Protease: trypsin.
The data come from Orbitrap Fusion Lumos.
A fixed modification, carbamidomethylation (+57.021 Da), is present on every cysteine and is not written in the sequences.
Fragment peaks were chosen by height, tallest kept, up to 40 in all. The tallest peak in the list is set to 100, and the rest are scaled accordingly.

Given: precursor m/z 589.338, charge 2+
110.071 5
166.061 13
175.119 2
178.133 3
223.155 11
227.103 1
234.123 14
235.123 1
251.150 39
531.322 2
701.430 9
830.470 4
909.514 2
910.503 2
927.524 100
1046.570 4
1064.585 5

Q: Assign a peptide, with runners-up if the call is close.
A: LHPEGLGLSVR
How sure: 0.99

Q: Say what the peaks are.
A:
m/z 110.071: imm H
m/z 175.119: y1
m/z 223.155: a2
m/z 227.103: internal PE
m/z 251.150: b2
m/z 531.322: y5
m/z 701.430: y7
m/z 830.470: y8
m/z 909.514: y9-H2O
m/z 910.503: y9-NH3
m/z 927.524: y9
m/z 1046.570: y10-H2O
m/z 1064.585: y10